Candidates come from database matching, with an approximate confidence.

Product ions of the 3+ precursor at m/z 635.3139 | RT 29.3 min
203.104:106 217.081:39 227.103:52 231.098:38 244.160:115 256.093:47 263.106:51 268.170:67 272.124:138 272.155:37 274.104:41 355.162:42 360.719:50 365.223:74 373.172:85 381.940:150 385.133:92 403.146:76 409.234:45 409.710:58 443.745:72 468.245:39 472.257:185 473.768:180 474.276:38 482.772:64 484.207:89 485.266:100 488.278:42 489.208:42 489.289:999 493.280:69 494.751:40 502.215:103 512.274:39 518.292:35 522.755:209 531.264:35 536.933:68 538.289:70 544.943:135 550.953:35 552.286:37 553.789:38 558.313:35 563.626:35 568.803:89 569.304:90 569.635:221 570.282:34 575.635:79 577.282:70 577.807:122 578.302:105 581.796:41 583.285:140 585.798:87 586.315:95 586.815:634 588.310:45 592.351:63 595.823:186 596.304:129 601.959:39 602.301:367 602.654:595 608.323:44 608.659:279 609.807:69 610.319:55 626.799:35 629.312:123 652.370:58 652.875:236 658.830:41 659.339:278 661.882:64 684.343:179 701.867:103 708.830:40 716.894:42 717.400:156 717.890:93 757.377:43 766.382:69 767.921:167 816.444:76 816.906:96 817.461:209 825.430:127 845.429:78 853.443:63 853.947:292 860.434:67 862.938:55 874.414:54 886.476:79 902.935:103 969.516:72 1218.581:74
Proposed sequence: VGDTEK(+4)PEPER(+6)S(ph)PPNR(+6), probability 99%
Molecular formula: C63[13C]12H119[2H]4N24O31P
Calculated monoisotopic mass: 1902.9177 Da
Mass error: +1.1 ppm
Intensity explained: 55%
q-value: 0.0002
From protein: Splicing factor C9orf78 (C9orf78, Q9NZ63)
Location: 250-265
Protein's organism: Homo sapiens
Order taken from the database: K6-E8, P9-E10, R11-S12, P13-R16
Assignments: {"y4": 489.289, "y10-H3PO4 2+": 586.815, "precursor-H3PO4 3+": 602.654, "y15-H3PO4 2+": 853.947, "b12-H3PO4 2+": 659.339, "y11-H3PO4 2+": 652.875, "y8 2+": 522.755, "y4-NH3": 472.257, "y8-H3PO4 2+": 473.768, "y13-H3PO4 2+": 767.921, "y12-H3PO4 2+": 717.400, "y14 3+": 583.285, "b3": 272.124, "y13 3+": 544.943, "y14-H3PO4 2+": 825.430, "precursor-H2O 3+": 629.312, "internal TE-CO": 203.104, "b5": 502.215, "y15 2+": 902.935, "y11 2+": 701.867, "y13 2+": 816.906, "b5-H2O": 484.207, "b4": 373.172, "internal GDTE": 403.146, "y9-H3PO4 2+": 538.289, "y12 2+": 766.382, "b8": 860.434, "y6 2+": 409.710, "y14 2+": 874.414, "internal PE": 227.103, "y6-H3PO4 2+": 360.719, "internal GDT-H2O": 256.093, "y12-H2O 2+": 757.377, "b4-H2O": 355.162, "internal GDT": 274.104, "internal DT": 217.081, "internal TE": 231.098, "y5-H3PO4": 558.313, "y10-H2O 2+": 626.799}

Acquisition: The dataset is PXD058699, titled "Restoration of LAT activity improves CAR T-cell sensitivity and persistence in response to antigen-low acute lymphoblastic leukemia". The origin of the sample is Homo sapiens. Sample conditions: strain: Jurkat (CD22BBz CAR clone) co-incubated with NALM6; material: cells; time: 15 min co-incubation; extract: phosphopeptides (TiO2 and Fe-NTA enrichment); fraction: high pH fraction 11. The protein sample was treated with trypsin for digestion. The instrument in this experiment was Q Exactive HF-X; ions were fragmented by HCD.